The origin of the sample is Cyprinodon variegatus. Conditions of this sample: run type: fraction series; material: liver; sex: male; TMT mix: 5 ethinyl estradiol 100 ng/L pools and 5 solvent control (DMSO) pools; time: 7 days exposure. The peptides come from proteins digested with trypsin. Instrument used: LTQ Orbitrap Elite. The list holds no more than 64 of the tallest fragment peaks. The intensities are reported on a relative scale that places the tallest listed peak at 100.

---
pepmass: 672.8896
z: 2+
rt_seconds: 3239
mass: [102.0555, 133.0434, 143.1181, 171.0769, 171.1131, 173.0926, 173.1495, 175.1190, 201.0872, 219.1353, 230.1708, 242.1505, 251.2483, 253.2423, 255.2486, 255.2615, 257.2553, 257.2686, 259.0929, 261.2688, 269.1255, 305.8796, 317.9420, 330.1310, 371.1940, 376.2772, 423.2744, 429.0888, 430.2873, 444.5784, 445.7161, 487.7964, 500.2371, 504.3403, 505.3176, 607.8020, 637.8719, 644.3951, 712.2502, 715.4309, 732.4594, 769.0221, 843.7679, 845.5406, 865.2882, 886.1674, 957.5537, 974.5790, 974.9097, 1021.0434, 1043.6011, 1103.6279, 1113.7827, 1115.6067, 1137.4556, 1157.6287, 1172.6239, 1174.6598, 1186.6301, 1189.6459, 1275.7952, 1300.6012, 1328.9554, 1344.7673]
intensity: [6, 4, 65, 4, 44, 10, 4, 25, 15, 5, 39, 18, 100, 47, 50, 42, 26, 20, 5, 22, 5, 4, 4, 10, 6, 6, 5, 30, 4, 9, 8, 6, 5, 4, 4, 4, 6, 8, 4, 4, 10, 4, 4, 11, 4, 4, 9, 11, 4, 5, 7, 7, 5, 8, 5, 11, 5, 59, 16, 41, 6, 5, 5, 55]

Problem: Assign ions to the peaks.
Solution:
102.0555 E immonium
143.1181 a_2
171.1131 b_2
175.1190 y_1
230.1708 tag ion
242.1505 b_3
330.1310 int. AEE
371.1940 b_4
423.2744 y_5^2
487.7964 y_6^2
500.2371 b_5
644.3951 y_3-NH3
715.4309 y_4-NH3
732.4594 y_4
845.5406 y_5
957.5537 y_6-NH3
974.5790 y_6
1103.6279 y_7
1157.6287 y_8-NH3
1174.6598 y_8
1344.7673 prec

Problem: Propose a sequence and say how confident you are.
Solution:
#1 AVAEELAK(+229.16)ER (confidence 0.99)

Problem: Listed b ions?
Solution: b2, b3, b4 and b5.

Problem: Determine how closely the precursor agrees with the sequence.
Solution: The m/z should be 672.8879 in theory, so the error is +2.6 ppm.

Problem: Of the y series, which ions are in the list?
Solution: y1, y4, y5, y6, y7 and y8.